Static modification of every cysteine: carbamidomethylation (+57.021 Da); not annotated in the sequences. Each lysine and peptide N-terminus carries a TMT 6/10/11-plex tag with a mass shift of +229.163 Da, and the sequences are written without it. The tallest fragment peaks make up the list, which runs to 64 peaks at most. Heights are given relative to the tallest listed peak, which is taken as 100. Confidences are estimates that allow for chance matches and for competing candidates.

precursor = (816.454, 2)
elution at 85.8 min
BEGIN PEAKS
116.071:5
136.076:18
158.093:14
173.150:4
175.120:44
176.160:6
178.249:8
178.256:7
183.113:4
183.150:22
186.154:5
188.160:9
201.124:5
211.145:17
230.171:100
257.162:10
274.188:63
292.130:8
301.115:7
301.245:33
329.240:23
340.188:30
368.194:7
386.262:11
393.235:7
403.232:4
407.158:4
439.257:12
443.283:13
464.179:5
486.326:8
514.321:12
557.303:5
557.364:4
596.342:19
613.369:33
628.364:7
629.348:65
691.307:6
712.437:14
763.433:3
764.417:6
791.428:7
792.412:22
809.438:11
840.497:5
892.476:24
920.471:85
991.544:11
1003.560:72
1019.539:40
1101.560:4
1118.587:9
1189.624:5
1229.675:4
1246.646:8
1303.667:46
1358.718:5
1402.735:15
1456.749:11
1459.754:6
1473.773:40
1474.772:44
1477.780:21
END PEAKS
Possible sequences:
1. VGGAN(deam)YQVPIEVR, almost certain
Mods: deamidation on N5
Elemental formula: C70[13C]4H119N18[15N]O22
Share of listed intensity explained: 79%
Backbone bonds with an ion: 11 of 12
From protein: Small ribosomal subunit protein uS7 (rpsG, B8G1W2)
Organism: Desulfitobacterium hafniense
Precursor neutral mass: 1630.893 Da
Peak labels: 136.076 -> immonium Y, 158.093 -> y1-NH3, 175.120 -> y1, 183.150 -> internal PI-CO, 211.145 -> internal PI, 230.171 -> whole tag, 257.162 -> y2-NH3, 274.188 -> y2, 292.130 -> internal YQ, 301.115 -> internal GGAN(deam), 301.245 -> a1, 329.240 -> b1, 340.188 -> internal PIE, 386.262 -> b2, 403.232 -> y3, 407.158 -> internal N(deam)YQ, 439.257 -> internal VPIE, 443.283 -> b3, 486.326 -> a4, 514.321 -> b4, 596.342 -> y5-NH3, 613.369 -> y5, 629.348 -> b5, 712.437 -> y6, 764.417 -> a6, 792.412 -> b6, 840.497 -> y7, 892.476 -> a7, 920.471 -> b7, 991.544 -> a8, 1003.560 -> y8, 1019.539 -> b8, 1101.560 -> y9-NH3, 1118.587 -> y9, 1189.624 -> y10, 1229.675 -> b10, 1246.646 -> y11, 1303.667 -> y12, 1358.718 -> b11

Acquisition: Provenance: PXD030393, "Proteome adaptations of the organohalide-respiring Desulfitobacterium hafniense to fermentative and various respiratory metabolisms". Sample source (organism): Desulfitobacterium hafniense DCB-2. Desulfitobacterium hafniense strain DCB-2 was grown in six conditions (pyruvate fermentation and five respiratory combinations of electron donors: pyruvate, lactate, H2; and acceptors: fumarate, the organohalide 3-chloro-4-hydroxyphenylacetate) to identify proteins linked to each energy metabolism. Triplicate cultures (18 samples) were split over two TMT10plex sets with a pooled bridge channel, each set fractionated into 12 OFF-Gel fractions. The sample: strain: DCB-2; material: cells; extract: OFF-Gel peptide fraction; fraction: 01. The proteins were cleaved with trypsin. Acquisition: HCD on Orbitrap Fusion Lumos.